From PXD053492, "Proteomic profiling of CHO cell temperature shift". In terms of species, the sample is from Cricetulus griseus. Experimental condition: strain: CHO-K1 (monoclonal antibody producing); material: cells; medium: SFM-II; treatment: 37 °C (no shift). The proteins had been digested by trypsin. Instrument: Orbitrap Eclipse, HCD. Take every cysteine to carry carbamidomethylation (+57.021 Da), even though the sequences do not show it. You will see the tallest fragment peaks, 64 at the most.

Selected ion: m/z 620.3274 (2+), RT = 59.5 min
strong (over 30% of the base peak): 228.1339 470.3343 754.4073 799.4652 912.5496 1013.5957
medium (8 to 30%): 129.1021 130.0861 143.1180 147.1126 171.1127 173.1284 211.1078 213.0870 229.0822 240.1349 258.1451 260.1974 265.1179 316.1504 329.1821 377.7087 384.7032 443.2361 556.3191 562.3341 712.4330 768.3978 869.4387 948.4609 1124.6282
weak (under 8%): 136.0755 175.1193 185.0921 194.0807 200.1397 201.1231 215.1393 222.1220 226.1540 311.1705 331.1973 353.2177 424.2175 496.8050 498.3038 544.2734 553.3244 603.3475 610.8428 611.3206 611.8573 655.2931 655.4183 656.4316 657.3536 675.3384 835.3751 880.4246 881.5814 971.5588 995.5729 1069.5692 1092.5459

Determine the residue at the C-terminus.
K = lysine.

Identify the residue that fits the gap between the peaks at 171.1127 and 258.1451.
The step is 87.0324; serine (S) has residue mass 87.0320 and matches it.

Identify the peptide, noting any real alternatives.
GLSLDPPTQPSK [0.90]

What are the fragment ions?
129.1021  y1-H2O
130.0861  y1-NH3
143.1180  a2
147.1126  y1
171.1127  b2
240.1349  b3-H2O
258.1451  b3
316.1504  internal SLD
329.1821  y6^2+
331.1973  y3
353.2177  b4-H2O
377.7087  y7^2+
424.2175  internal PPTQ
657.3536  y6
754.4073  y7
869.4387  y8
Probably mixed in: VQTLSNQPLLK (2+), giving b2 228.1339, y2 260.1974, y4 470.3343, y6 712.4330, y7 799.4652, y8 912.5496, y9 1013.5957